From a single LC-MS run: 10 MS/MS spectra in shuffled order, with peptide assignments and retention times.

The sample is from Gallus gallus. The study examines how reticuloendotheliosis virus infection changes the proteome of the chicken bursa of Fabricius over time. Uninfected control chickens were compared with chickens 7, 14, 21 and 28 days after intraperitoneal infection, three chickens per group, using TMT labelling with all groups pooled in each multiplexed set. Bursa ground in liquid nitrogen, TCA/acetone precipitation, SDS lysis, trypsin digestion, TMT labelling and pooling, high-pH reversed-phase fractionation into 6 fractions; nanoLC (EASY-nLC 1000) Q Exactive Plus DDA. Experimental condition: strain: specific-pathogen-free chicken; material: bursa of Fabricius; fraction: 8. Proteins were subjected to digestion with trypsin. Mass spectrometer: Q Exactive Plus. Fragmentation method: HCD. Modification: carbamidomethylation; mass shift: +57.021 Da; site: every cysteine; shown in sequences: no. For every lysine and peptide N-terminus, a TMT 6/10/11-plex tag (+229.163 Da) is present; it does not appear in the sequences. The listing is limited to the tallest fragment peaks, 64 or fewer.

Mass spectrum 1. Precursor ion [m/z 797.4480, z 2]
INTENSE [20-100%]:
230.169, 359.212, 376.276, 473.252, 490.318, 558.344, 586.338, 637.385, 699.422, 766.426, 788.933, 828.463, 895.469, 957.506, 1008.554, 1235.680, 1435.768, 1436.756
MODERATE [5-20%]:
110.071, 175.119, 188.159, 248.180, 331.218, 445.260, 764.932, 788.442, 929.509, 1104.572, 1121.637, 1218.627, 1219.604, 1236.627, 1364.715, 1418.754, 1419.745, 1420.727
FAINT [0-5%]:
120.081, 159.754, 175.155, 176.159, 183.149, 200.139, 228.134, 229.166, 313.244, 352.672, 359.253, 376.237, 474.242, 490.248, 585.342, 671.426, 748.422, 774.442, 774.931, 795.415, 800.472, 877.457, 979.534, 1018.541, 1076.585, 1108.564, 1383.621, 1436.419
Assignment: ENILEEFNK
Confidence: 99%
Identified fragments: 120.08 = immonium F, 200.14 = int NI-CO, 228.13 = int NI, 230.17 = tag ion, 331.22 = a1, 359.21 = b1, 376.28 = y1, 445.26 = a2, 473.25 = b2, 490.32 = y2, 558.34 = a3, 586.34 = b3, 637.39 = y3, 671.43 = a4, 699.42 = b4, 748.42 = y4-H2O, 766.43 = y4, 788.44 = precursor-H2O++, 788.93 = precursor-NH3++, 800.47 = a5, 828.46 = b5, 877.46 = y5-H2O, 895.47 = y5, 929.51 = a6, 957.51 = b6, 1008.55 = y6, 1076.59 = a7, 1104.57 = b7, 1121.64 = y7, 1218.63 = b8, 1235.68 = y8
Eluted at 28.0 min

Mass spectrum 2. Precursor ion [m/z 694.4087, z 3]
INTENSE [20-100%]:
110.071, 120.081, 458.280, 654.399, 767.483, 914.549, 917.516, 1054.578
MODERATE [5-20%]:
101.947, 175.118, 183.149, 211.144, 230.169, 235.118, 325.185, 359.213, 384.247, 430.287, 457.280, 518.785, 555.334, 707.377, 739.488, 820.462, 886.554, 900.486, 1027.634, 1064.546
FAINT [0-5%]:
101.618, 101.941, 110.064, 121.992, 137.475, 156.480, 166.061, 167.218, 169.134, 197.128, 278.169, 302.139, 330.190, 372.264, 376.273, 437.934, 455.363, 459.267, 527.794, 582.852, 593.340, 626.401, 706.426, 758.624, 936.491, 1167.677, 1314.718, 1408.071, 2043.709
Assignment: EVPVIFIHPLNTGLFR
Confidence: 99%
Identified fragments: 110.07 = immonium H, 120.08 = immonium F, 169.13 = int VP-CO, 175.12 = y1, 183.15 = int PL-CO, 197.13 = int VP, 211.14 = int PL, 230.17 = tag ion, 235.12 = int HP, 325.19 = int PLN, 359.21 = b1, 430.29 = a2, 457.28 = int PVIF, 458.28 = b2, 459.27 = y8++, 518.79 = y9-H2O++, 527.79 = y9++, 555.33 = b3, 582.85 = b8++, 593.34 = y5, 626.40 = a4, 654.40 = b4, 707.38 = y6, 739.49 = a5, 767.48 = b5, 820.46 = y7, 886.55 = a6, 900.49 = y8-NH3, 914.55 = b6, 917.52 = y8, 1027.63 = b7, 1054.58 = y9, 1167.68 = y10, 1314.72 = y11
Eluted at 33.7 min

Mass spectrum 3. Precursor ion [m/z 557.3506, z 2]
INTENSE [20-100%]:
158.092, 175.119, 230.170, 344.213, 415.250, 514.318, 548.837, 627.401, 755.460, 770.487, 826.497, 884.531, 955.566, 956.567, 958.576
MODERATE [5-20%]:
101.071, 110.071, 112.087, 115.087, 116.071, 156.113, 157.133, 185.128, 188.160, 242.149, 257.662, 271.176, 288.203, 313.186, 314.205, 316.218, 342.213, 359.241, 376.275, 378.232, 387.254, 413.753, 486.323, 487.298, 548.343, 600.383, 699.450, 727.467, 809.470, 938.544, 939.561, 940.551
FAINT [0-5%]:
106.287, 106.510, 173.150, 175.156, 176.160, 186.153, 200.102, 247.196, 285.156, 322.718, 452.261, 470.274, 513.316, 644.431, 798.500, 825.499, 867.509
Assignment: NAVLQAIR
Confidence: 99%
Identified fragments: 101.07 = immonium Q, 112.09 = immonium R-NH3, 157.13 = int AI-CO, 158.09 = y1-NH3, 175.12 = y1, 185.13 = int AI, 200.10 = int QA, 230.17 = tag ion, 242.15 = int LQ, 271.18 = y2-NH3, 288.20 = y2, 313.19 = int LQA, 316.22 = a1, 342.21 = y3-NH3, 344.21 = b1, 359.24 = y3, 387.25 = a2, 415.25 = b2, 470.27 = y4-NH3, 486.32 = a3, 487.30 = y4, 514.32 = b3, 548.34 = precursor-H2O++, 548.84 = precursor-NH3++, 600.38 = y5, 627.40 = b4, 699.45 = y6, 727.47 = a5, 755.46 = b5, 770.49 = y7, 798.50 = a6, 809.47 = b6-NH3, 826.50 = b6
Eluted at 19.9 min

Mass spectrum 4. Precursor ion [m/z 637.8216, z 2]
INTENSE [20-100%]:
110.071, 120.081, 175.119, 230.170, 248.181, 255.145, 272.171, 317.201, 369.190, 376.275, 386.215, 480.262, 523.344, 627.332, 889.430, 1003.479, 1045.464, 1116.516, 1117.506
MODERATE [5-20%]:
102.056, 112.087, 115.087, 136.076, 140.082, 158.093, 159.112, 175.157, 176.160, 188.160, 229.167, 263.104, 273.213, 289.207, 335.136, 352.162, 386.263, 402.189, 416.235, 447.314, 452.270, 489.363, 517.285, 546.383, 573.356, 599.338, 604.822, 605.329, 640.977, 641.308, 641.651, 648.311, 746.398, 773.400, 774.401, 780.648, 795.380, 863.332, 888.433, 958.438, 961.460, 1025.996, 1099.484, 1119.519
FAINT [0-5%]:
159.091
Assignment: SYFFDNPR
Confidence: 99%
Identified fragments: 112.09 = immonium R-NH3, 120.08 = immonium F, 136.08 = immonium Y, 158.09 = y1-NH3, 175.12 = y1, 230.17 = tag ion, 255.15 = y2-NH3, 263.10 = int FD, 272.17 = y2, 289.21 = a1, 317.20 = b1, 369.19 = y3-NH3, 386.22 = y3, 452.27 = a2, 480.26 = b2, 599.34 = a3, 627.33 = b3, 648.31 = y5, 774.40 = b4, 795.38 = y6, 889.43 = b5, 958.44 = y7, 1003.48 = b6
Eluted at 21.6 min

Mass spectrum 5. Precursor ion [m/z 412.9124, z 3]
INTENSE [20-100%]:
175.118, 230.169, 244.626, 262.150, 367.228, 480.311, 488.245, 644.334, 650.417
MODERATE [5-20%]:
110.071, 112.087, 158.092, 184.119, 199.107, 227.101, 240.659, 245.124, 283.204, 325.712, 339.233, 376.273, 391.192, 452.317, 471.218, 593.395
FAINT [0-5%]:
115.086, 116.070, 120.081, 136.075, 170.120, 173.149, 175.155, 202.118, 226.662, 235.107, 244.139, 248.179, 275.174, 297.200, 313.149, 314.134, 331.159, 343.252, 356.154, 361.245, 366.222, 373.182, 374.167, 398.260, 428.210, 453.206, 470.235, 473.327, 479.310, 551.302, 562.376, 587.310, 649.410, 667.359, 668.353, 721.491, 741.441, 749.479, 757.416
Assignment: HLLGVPESR
Confidence: 99%
Identified fragments: 110.07 = immonium H, 112.09 = immonium R-NH3, 158.09 = y1-NH3, 175.12 = y1, 184.12 = b1++, 199.11 = int PE-CO, 227.10 = int PE, 230.17 = tag ion, 240.66 = b2++, 244.14 = y2-H2O, 244.63 = y4++, 245.12 = y2-NH3, 262.15 = y2, 297.20 = b3++, 314.13 = int PES, 325.71 = b4++, 339.23 = a1, 367.23 = b1, 373.18 = y3-H2O, 374.17 = y3-NH3, 391.19 = y3, 452.32 = a2, 470.24 = y4-H2O, 471.22 = y4-NH3, 480.31 = b2, 488.25 = y4, 587.31 = y5, 593.40 = b3, 644.33 = y6, 650.42 = b4, 721.49 = a5, 749.48 = b5, 757.42 = y7
Eluted at 15.5 min

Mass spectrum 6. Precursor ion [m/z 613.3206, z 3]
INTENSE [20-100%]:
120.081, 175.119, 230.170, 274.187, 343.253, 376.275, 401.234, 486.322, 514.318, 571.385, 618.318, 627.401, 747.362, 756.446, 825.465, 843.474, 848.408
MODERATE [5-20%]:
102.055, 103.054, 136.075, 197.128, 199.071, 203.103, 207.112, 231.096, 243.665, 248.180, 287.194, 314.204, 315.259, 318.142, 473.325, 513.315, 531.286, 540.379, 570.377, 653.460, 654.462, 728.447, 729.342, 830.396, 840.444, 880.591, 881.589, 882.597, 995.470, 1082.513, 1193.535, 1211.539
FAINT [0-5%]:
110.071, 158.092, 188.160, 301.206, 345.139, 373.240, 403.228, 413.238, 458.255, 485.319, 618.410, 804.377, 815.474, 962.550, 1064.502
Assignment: GNILESFTESQEVR
Confidence: 99%
Identified fragments: 102.06 = immonium E, 120.08 = immonium F, 158.09 = y1-NH3, 175.12 = y1, 203.10 = int TE-CO, 230.17 = tag ion, 231.10 = int TE, 274.19 = y2, 287.19 = b1, 345.14 = int ESQ, 373.24 = a2, 401.23 = b2, 403.23 = y3, 486.32 = a3, 514.32 = b3, 531.29 = y4, 618.32 = y5, 627.40 = b4, 728.45 = a5, 729.34 = y6-H2O, 747.36 = y6, 756.45 = b5, 825.47 = b6-H2O, 830.40 = y7-H2O, 843.47 = b6, 848.41 = y7, 995.47 = y8, 1064.50 = y9-H2O, 1082.51 = y9, 1193.54 = y10-H2O, 1211.54 = y10
Eluted at 27.6 min

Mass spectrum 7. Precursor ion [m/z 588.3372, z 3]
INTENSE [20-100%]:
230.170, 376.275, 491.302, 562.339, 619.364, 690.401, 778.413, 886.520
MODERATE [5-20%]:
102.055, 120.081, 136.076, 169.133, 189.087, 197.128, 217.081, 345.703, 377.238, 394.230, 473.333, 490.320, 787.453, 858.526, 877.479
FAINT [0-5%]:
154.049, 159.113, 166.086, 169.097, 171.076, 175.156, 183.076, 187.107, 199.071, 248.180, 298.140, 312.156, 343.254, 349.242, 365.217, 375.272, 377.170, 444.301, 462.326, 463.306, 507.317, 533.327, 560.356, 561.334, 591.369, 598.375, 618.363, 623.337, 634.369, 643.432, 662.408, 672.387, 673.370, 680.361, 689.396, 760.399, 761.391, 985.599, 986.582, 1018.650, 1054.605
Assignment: FLEAPVVSEADK
Confidence: 99%
Identified fragments: 102.06 = immonium E, 120.08 = immonium F, 159.11 = int VS-CO, 169.10 = int AP, 169.13 = int PV-CO, 187.11 = int VS, 189.09 = int SE-CO, 197.13 = int PV, 199.07 = int SE-H2O, 217.08 = int SE, 230.17 = tag ion, 298.14 = int EAP, 349.24 = a1, 376.28 = y1, 377.24 = b1, 462.33 = a2, 490.32 = b2, 491.30 = y2, 562.34 = y3, 591.37 = a3, 619.36 = b3, 662.41 = a4, 672.39 = b4-H2O, 673.37 = y4-H2O, 690.40 = b4, 760.40 = y5-H2O, 761.39 = y5-NH3, 778.41 = y5, 787.45 = b5, 858.53 = a6, 877.48 = y6, 886.52 = b6, 985.60 = b7, 1054.61 = b8-H2O
Eluted at 28.2 min

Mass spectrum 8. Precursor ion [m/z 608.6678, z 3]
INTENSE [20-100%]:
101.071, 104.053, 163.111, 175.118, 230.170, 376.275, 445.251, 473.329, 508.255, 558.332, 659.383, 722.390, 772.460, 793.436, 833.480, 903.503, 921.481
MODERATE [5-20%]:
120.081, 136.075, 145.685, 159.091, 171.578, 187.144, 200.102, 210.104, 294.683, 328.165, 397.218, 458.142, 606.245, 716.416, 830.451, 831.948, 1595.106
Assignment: YDTLAQMLTLGNVR
Confidence: 99%
Identified fragments: 101.07 = immonium Q, 104.05 = immonium M, 136.08 = immonium Y, 175.12 = y1, 200.10 = int AQ, 230.17 = tag ion, 445.25 = y4, 508.26 = b2, 558.33 = y5, 659.38 = y6, 722.39 = b4, 772.46 = y7, 793.44 = b5, 903.50 = y8, 921.48 = b6
Eluted at 34.0 min

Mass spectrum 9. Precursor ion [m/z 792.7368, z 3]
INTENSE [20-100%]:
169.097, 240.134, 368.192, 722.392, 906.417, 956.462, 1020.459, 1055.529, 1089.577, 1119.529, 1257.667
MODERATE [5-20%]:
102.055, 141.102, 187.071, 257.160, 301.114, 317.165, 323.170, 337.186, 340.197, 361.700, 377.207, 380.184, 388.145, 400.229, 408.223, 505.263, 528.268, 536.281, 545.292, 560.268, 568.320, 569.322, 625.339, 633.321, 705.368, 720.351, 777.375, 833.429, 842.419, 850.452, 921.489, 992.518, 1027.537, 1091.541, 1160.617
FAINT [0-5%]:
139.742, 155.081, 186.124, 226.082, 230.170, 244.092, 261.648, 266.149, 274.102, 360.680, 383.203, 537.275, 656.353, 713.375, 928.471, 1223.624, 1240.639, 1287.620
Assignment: M[+15.9949]QQSGENVPAPAAQPGPAPAGR
Confidence: 99%
Identified fragments: 102.06 = immonium E, 141.10 = int PA-CO, 155.08 = int PG, 169.10 = int PA, 187.07 = int GE, 226.08 = int EN-H2O, 230.17 = tag ion, 240.13 = int APA, 244.09 = int EN, 266.15 = int PAP, 274.10 = int SGE, 301.11 = int GEN, 323.17 = int PGPA, 337.19 = int PAPA, 361.70 = y8++, 368.19 = int PAAQ, 377.21 = b1, 383.20 = y4-NH3, 388.15 = int SGEN, 400.23 = y4, 408.22 = int PAPAA, 505.26 = b2, 536.28 = int PAPAAQ, 545.29 = y12++, 568.32 = y6, 569.32 = b3-CH4SO, 625.34 = y7, 633.32 = b3, 656.35 = b4-CH4SO, 705.37 = y8-NH3, 713.38 = b5-CH4SO, 720.35 = b4, 722.39 = y8, 777.38 = b5, 833.43 = y9-NH3, 842.42 = b6-CH4SO, 850.45 = y9, 906.42 = b6, 921.49 = y10, 956.46 = b7-CH4SO, 992.52 = y11, 1020.46 = b7, 1055.53 = b8-CH4SO, 1089.58 = y12, 1119.53 = b8, 1160.62 = y13, 1223.62 = b10-CH4SO, 1240.64 = y14-NH3, 1257.67 = y14, 1287.62 = b10
Eluted at 13.9 min

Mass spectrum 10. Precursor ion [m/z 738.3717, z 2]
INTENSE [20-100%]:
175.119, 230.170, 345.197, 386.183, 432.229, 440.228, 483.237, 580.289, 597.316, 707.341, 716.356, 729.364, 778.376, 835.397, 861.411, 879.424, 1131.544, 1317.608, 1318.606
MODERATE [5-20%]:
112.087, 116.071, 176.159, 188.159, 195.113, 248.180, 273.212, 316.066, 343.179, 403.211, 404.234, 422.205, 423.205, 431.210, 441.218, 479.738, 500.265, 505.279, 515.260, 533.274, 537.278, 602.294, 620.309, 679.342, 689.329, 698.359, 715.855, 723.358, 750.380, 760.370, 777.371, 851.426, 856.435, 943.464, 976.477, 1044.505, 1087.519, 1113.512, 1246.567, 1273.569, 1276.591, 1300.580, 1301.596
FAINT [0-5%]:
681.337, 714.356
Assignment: DSTSSATPPPMR
Confidence: 99%
Identified fragments: 112.09 = immonium R-NH3, 175.12 = y1, 195.11 = int PP, 230.17 = tag ion, 345.20 = b1, 386.18 = y3-NH3, 403.21 = y3, 404.23 = a2, 423.21 = int PPPM, 432.23 = b2, 483.24 = y4-NH3, 500.27 = y4, 505.28 = a3, 515.26 = b3-H2O, 533.27 = b3, 580.29 = y5-NH3, 597.32 = y5, 602.29 = b4-H2O, 620.31 = b4, 679.34 = a5, 681.34 = y6-NH3, 689.33 = b5-H2O, 698.36 = y6, 707.34 = b5, 729.36 = precursor-H2O++, 750.38 = a6, 760.37 = b6-H2O, 778.38 = b6, 851.43 = a7, 856.44 = y8, 861.41 = b7-H2O, 879.42 = b7, 943.46 = y9, 976.48 = b8, 1044.51 = y10, 1131.54 = y11
Eluted at 11.9 min